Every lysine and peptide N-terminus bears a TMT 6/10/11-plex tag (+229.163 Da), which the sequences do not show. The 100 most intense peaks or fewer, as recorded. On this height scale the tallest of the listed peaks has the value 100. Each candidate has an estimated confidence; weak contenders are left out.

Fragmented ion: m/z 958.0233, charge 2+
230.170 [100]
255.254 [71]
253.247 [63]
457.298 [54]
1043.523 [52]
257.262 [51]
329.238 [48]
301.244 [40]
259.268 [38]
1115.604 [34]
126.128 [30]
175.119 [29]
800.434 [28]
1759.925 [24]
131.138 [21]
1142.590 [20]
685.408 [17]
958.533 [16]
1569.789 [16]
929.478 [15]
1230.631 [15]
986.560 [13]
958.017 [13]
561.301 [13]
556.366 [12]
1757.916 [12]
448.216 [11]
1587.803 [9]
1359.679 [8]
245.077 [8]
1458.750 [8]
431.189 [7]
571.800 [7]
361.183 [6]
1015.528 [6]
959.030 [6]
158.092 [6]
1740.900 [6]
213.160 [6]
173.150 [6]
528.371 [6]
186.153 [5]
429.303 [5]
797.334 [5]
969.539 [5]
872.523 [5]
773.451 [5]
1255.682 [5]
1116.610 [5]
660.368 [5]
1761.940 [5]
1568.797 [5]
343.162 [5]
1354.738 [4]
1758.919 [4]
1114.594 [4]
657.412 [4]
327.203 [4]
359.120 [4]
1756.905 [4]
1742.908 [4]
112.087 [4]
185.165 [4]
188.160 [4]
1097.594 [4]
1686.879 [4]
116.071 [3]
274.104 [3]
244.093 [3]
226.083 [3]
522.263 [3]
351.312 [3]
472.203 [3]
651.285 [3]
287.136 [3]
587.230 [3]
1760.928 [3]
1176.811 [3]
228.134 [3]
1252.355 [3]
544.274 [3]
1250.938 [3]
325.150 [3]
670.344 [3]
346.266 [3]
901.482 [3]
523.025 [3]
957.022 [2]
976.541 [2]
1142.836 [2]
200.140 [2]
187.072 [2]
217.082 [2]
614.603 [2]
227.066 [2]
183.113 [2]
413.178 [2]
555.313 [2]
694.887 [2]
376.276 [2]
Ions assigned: 112.087 -> imm. R-NH3; 126.128 -> reporter ion; 131.138 -> reporter ion; 158.092 -> y1-NH3; 175.119 -> y1; 185.165 -> int. VL-CO; 187.072 -> int. GE; 200.140 -> int. QV-CO; 213.160 -> int. VL; 217.082 -> int. ED-CO; 226.083 -> int. EN-H2O; 227.066 -> int. ED-H2O; 228.134 -> int. QV; 230.170 -> cleaved tag; 244.093 -> int. EN; 245.077 -> int. ED; 274.104 -> int. SGE; 287.136 -> y2-NH3; 301.244 -> a1; 325.150 -> int. ENV-H2O; 327.203 -> int. NVL; 329.238 -> b1; 343.162 -> int. ENV; 359.120 -> int. DEN; 361.183 -> y3; 429.303 -> a2; 431.189 -> y4-NH3; 448.216 -> y4; 457.298 -> b2; 472.203 -> int. QVED; 528.371 -> a3; 544.274 -> y5-NH3; 556.366 -> b3; 561.301 -> y5; 657.412 -> a4; 660.368 -> y6; 685.408 -> b4; 773.451 -> y7; 800.434 -> b5; 872.523 -> y8; 901.482 -> a6; 929.478 -> b6; 958.017 -> p++; 969.539 -> y9-NH3; 986.560 -> y9; 1015.528 -> a7; 1043.523 -> b7; 1097.594 -> y10-H2O; 1114.594 -> a8; 1115.604 -> y10; 1116.610 -> y10 M+1; 1142.590 -> b8; 1230.631 -> y11; 1255.682 -> b9; 1354.738 -> b10; 1359.679 -> y12; 1458.750 -> y13; 1568.797 -> y14-H2O; 1569.789 -> y14-NH3
Proposed peptides:
#1 VQVEDENVLVISGER: secure
Molecular formula: C79[13C]4H140N21[15N]O29
Monoisotopic mass: 1914.0261 Da
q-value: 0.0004
Precursor neutral mass: 1914.032 Da
Order taken from the database: G13-E14

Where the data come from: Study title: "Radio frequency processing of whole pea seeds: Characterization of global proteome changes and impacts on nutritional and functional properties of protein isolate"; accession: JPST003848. This one is from Lathyrus oleraceus subsp. oleraceus. Experimental condition: material: seed protein isolate. The sample was digested using trypsin. Data acquired on Q Exactive.